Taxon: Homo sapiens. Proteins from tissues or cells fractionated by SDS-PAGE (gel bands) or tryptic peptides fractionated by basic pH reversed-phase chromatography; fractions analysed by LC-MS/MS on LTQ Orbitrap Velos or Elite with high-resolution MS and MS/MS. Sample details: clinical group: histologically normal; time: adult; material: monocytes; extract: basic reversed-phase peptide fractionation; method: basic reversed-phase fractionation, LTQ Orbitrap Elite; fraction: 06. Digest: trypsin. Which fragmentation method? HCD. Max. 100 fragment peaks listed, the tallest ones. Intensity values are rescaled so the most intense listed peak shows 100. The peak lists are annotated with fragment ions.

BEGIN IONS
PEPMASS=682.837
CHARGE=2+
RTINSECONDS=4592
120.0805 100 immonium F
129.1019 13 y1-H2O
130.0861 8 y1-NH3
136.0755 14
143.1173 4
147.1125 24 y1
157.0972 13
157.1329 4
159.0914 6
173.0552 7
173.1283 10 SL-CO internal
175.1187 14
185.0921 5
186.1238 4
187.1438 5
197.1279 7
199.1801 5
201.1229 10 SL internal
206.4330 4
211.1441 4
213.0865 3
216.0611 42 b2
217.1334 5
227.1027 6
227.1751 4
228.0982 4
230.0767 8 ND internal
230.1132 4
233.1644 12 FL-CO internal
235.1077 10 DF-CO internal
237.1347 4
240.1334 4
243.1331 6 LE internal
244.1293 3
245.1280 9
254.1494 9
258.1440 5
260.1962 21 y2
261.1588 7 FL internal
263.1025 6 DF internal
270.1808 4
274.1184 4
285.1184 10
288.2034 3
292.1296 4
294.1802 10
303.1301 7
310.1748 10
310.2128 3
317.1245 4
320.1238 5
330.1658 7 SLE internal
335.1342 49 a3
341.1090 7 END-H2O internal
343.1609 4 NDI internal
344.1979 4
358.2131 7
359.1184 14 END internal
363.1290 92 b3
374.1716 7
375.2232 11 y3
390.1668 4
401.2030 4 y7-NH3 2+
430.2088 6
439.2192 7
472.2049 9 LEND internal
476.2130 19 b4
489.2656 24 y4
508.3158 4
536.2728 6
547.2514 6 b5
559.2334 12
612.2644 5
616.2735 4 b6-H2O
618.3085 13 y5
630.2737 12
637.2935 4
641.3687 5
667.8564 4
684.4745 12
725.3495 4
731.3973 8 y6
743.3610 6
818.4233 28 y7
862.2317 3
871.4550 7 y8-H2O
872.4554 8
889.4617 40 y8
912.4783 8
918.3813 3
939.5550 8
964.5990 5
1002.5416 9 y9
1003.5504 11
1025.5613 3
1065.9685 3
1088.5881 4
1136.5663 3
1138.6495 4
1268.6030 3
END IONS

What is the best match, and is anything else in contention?
(carb)-GDFLASLENDIK - 0.99

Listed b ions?
b2, b3, b4 and b5.

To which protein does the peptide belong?
Vesicle-fusing ATPase (NSF, P46459), residues 478 to 489.

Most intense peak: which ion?
m/z: 120.0805 | Ion: immonium F | Description: the immonium ion of phenylalanine

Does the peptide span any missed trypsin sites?
No, none.